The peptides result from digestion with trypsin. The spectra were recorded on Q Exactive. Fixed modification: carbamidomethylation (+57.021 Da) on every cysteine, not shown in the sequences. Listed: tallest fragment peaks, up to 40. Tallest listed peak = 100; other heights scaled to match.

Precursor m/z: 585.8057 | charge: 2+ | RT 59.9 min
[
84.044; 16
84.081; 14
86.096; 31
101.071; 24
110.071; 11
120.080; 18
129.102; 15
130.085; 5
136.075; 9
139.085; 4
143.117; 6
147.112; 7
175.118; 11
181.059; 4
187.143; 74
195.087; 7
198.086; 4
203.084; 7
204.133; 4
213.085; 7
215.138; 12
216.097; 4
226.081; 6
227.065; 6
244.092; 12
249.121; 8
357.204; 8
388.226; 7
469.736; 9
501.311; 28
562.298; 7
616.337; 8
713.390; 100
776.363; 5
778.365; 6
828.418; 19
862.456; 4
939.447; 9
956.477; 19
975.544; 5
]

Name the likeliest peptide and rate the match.
TLQDPDLNVR (99%)

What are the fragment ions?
[(84.044, "immonium Q-NH3"), (86.096, "immonium L/I"), (101.071, "immonium Q"), (175.118, "y(1)"), (187.143, "a(2)"), (213.085, "DP internal"), (215.138, "b(2)"), (216.097, "QD-CO internal"), (244.092, "QD internal"), (388.226, "y(3)"), (469.736, "y(8)-H2O++"), (501.311, "y(4)"), (616.337, "y(5)"), (713.390, "y(6)"), (828.418, "y(7)"), (939.447, "y(8)-NH3"), (956.477, "y(8)")]

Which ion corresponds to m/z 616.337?
m/z 616.337: y(5), the last 5 residues (DLNVR), charge 1+.